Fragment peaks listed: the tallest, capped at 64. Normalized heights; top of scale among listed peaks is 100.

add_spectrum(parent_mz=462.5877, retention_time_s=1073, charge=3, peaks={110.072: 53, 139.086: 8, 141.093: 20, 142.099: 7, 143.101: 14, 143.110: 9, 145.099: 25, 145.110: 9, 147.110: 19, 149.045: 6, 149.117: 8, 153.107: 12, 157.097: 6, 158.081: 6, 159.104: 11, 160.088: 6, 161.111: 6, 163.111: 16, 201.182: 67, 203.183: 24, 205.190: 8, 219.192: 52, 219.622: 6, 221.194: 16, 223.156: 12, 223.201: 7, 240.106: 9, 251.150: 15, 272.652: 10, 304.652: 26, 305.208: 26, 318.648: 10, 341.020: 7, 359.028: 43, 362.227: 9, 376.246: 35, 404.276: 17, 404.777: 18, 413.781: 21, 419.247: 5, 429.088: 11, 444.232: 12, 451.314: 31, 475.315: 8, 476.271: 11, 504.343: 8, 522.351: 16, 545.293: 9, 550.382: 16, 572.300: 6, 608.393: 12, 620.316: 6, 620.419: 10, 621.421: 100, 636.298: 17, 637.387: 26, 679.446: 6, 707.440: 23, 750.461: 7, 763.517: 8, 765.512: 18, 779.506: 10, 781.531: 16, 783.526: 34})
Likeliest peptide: HLM(+15.99)THLGEK(+304.21) (very low, 30%)
Measured neutral mass: 1384.741 Da
Fragment assignments: 110.072: Imm-H, 451.314: y1, 637.387: y3, 636.298: b5, 251.150: b2, 223.156: a2, 318.648: b5 2+, 750.461: y4

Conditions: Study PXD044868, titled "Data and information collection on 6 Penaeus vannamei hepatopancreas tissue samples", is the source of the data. The origin of the sample is Penaeus vannamei. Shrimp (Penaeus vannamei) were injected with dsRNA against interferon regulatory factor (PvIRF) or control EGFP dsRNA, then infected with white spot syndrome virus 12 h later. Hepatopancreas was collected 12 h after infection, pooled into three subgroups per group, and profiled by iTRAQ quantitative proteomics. Hepatopancreas protein extraction, iTRAQ labelling of pooled subgroups (3 per group), LC-MS/MS on a Q Exactive HF. Protease: trypsin. The instrument was Q Exactive HF.